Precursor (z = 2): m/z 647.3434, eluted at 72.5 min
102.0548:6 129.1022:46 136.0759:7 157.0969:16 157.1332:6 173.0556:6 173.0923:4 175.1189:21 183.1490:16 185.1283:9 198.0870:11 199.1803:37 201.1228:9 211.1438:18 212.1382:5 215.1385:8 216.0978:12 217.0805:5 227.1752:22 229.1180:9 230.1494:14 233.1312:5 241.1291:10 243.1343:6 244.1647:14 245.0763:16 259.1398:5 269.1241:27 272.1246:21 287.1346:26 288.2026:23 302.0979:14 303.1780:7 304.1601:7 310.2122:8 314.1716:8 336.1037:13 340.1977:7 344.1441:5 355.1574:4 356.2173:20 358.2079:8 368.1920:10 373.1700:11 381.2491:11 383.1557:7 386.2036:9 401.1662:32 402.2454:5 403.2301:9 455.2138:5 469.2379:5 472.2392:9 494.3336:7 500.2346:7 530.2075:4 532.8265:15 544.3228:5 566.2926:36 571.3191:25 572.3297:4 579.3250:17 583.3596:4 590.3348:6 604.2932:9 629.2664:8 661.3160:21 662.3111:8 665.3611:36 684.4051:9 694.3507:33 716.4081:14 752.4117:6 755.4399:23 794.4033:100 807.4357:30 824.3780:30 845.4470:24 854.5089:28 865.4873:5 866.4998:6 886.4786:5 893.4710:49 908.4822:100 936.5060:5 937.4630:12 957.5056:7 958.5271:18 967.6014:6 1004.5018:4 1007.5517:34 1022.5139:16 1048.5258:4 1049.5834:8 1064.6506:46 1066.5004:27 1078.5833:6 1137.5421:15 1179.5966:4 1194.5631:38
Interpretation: GGTAVTIDAAYVR
Probability correct: 99%
Other possibilities: none close
PTMs: none
Precursor mass error: -0.2 ppm
Share of listed intensity explained: 23%
Measured neutral mass: 1292.672 Da
Order not shown by the fragments: G1-T3, A9-V12
Identified fragments:
mz,ion
136.0759,imm Y
175.1189,y_1
198.0870,b_3-18
216.0978,b_3
259.1398,a_4
269.1241,b_4-18
287.1346,b_4
358.2079,a_5
368.1920,b_5-18
386.2036,b_5
469.2379,b_6-18
579.3250,y_5
694.3507,y_6
807.4357,y_7
908.4822,y_8
1007.5517,y_9
1078.5833,y_10
Further peaks fit a co-eluting peptide: VGDEVEVYVER, 2+, precursor 647.32. Ions: b_2 157.0969, b_3 272.1246, y_2 304.1601, b_4 401.1662, y_3 403.2301, b_5 500.2346, y_4 566.2926, y_5 665.3611, y_6 794.4033, y_7 893.4710, y_8 1022.5139, y_9 1137.5421, y_10 1194.5631

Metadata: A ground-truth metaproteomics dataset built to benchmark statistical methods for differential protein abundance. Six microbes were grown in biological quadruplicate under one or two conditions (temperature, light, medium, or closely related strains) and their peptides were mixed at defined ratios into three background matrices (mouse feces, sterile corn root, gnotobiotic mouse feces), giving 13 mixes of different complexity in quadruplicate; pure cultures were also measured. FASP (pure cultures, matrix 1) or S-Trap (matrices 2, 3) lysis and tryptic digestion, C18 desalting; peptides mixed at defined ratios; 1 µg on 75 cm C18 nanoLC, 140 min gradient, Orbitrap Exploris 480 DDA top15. enzyme=trypsin. Instrument: Orbitrap Exploris 480 (fragmentation by HCD).